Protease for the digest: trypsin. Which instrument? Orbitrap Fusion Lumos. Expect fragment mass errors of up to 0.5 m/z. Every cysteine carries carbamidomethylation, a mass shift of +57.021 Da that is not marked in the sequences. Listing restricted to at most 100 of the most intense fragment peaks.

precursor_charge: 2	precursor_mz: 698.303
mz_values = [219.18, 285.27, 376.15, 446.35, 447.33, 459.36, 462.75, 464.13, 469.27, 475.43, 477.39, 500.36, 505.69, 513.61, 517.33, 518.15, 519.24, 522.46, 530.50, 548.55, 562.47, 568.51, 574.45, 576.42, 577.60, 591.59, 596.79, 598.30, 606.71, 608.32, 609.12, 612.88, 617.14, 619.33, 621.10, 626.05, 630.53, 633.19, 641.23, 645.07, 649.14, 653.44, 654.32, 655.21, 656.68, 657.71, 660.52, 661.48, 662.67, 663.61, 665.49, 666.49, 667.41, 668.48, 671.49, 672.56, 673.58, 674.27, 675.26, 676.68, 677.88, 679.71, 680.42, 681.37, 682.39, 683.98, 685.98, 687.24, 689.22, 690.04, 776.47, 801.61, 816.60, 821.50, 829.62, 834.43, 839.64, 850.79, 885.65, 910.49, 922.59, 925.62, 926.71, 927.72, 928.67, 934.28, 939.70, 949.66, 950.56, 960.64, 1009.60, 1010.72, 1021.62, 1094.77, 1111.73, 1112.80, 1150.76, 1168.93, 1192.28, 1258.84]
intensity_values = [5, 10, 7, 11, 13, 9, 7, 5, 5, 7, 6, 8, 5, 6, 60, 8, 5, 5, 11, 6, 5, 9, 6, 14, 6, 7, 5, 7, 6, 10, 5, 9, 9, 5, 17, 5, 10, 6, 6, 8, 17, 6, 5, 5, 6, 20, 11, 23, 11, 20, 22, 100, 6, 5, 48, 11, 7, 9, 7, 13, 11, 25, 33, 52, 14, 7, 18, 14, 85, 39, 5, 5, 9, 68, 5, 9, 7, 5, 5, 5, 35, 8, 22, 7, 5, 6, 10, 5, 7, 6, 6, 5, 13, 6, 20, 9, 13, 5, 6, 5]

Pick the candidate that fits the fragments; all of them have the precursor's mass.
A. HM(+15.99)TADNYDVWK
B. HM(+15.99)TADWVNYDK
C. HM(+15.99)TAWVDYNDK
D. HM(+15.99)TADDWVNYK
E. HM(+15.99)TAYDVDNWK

E: HM(+15.99)TAYDVDNWK. A count of matched b and y ions gives 7 for A, 6 for B, 8 for C, 7 for D and 13 for E.

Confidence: 99%
Interpreted peaks: 285.27 = b2 | 447.33 = y3 | 562.47 = y4 | 661.48 = y5 | 662.67 = y5 isotope | 689.22 = precursor-H2O++ | 776.47 = y6 | 834.43 = b7 | 939.70 = y7 | 949.66 = b8 | 1111.73 = y9 | 1112.80 = y9 isotope